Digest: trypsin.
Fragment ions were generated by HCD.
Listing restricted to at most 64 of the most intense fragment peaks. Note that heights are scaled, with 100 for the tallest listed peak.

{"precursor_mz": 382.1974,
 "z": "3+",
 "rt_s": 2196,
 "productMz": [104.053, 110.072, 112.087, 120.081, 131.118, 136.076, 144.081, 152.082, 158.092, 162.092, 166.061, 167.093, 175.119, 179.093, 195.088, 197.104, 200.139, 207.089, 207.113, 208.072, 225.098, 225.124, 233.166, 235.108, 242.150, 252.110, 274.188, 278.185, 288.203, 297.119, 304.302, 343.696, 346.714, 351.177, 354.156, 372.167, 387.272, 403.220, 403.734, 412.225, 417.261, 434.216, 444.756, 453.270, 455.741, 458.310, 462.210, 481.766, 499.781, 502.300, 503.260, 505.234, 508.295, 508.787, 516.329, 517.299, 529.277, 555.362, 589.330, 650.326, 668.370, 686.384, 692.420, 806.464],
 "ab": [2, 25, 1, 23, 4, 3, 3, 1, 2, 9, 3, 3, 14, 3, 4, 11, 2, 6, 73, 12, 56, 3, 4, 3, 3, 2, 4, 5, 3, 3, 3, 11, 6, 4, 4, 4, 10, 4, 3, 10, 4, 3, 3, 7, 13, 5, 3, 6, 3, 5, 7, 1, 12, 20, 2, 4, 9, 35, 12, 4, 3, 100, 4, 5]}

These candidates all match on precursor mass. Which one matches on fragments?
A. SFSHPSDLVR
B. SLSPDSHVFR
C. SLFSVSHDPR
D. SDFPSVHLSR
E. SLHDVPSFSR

Option: A; peptide: SFSHPSDLVR. The b and y ions that match come to 11 for A, 2 for B, 2 for C, 2 for D and 2 for E.

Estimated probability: 99%
Peak labels:
* 175.12 = y(1)
* 274.19 = y(2)
* 387.27 = y(3)
* 502.30 = y(4)
* 589.33 = y(5)
* 686.38 = y(6)
* 343.70 = y(6)++
* 412.23 = y(7)++
* 455.74 = y(8)++
* 529.28 = y(9)++
* 235.11 = b(2)
* 158.09 = y(1)-NH3
* 668.37 = y(6)-H2O
* 403.22 = y(7)-H2O++
* 207.11 = a(2)
* 197.10 = SH-CO internal
* 207.09 = SH-H2O internal
* 225.10 = SH internal
* 354.16 = FSH-H2O internal
* 372.17 = FSH internal
* 110.07 = imm H
* 112.09 = imm R-NH3
* 120.08 = imm F